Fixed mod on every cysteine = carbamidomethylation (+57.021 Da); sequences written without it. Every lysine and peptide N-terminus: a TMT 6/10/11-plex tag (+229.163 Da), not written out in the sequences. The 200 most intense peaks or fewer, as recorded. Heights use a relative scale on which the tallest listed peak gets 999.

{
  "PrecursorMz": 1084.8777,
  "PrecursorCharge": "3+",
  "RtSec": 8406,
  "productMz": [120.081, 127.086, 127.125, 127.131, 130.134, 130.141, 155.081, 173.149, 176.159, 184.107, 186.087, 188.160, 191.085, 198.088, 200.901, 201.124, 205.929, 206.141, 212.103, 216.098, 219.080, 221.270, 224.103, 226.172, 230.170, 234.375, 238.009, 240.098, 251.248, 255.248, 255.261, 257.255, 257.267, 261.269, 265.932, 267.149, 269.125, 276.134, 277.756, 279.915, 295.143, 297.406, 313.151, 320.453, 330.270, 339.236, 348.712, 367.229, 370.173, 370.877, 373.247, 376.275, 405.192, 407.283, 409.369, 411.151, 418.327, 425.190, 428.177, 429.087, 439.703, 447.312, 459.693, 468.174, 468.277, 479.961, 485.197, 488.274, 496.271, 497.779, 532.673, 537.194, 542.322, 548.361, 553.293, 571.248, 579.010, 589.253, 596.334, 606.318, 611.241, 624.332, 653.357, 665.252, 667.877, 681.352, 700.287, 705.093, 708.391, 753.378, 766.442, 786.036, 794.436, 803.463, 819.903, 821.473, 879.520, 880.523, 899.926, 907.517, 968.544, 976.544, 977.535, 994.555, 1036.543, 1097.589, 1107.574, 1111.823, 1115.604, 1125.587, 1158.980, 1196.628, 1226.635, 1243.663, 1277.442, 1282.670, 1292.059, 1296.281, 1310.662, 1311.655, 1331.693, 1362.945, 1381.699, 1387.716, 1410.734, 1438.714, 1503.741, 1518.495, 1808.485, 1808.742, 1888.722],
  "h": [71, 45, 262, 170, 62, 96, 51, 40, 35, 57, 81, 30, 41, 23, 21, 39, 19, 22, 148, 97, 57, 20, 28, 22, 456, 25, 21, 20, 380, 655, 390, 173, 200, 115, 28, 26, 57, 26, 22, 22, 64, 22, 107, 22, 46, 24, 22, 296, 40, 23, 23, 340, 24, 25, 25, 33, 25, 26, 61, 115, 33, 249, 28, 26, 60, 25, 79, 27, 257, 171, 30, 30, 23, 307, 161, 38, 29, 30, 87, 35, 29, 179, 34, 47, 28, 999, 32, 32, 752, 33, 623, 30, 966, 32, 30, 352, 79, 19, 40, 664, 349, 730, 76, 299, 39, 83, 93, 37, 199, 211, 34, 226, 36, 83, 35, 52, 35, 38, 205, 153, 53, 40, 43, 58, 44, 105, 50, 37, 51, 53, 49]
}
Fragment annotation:
| m/z | ion |
|---|---|
| 376.275 | y1 |
| 447.312 | y2 |
| 548.361 | y3 |
| 708.391 | y4 |
| 821.473 | y5 |
| 968.544 | y6 |
| 1115.604 | y7 |
| 1243.663 | y8 |
| 1387.716 | y10 |
| 367.229 | b1 |
| 496.271 | b2 |
| 553.293 | b3 |
| 624.332 | b4 |
| 681.352 | b5 |
| 794.436 | b6 |
| 907.517 | b7 |
| 994.555 | b8 |
| 497.779 | b8²⁺ |
| 1125.587 | b9 |
| 1196.628 | b10 |
| 1310.662 | b11 |
| 1381.699 | b12 |
| 1438.714 | b13 |
| 803.463 | y5-H2O |
| 1097.589 | y7-H2O |
| 1226.635 | y8-NH3 |
| 606.318 | b4-H2O |
| 976.544 | b8-H2O |
| 1107.574 | b9-H2O |
| 339.236 | a1 |
| 468.277 | a2 |
| 596.334 | a4 |
| 653.357 | a5 |
| 766.442 | a6 |
| 879.520 | a7 |
| 1282.670 | a11 |
| 1410.734 | a13 |
| 127.086 | internal-GP-CO |
| 155.081 | internal-GP |
| 184.107 | internal-PN-CO |
| 186.087 | internal-AN |
| 191.085 | internal-SM-CO |
| 198.088 | internal-NT-H2O |
| 201.124 | internal-LS |
| 212.103 | internal-PN |
| 216.098 | internal-NT |
| 219.080 | internal-SM |
| 267.149 | internal-FF-CO |
| 269.125 | internal-GPN |
| 276.134 | internal-QF |
| 295.143 | internal-FF |
| 313.151 | internal-PNT |
| 370.173 | internal-GPNT |
| 428.177 | internal-PNTN[Deamidated] |
| 485.197 | internal-PNTN[Deamidated]G |
| 120.081 | immonium F |
| 230.170 | whole tag |
| 127.125 | reporter ion |
| 127.131 | reporter ion |
| 130.134 | reporter ion |
| 130.141 | reporter ion |
| 880.523 | a7 isotope |
| 1311.655 | b11 isotope |
Sequence: HEGAGILSMANAGPNTN[Deamidated]GSQFFICTAK, probability 75% / HEGAGILSMANAGPN[Deamidated]TNGSQFFICTAK, probability 15%
Neutral mass: 3251.611 Da

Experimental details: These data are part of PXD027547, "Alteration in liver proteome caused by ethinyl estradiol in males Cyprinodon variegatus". Organism of origin: Cyprinodon variegatus. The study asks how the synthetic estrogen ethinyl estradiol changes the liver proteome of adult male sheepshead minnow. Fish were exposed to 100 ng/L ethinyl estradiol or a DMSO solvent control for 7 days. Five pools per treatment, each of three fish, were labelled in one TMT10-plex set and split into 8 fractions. Experimental condition: run type: fraction series; material: liver; sex: male; TMT mix: 5 ethinyl estradiol 100 ng/L pools and 5 solvent control (DMSO) pools; time: 7 days exposure. The protease here was trypsin. The mass spectrometer used for acquisition was LTQ Orbitrap Elite.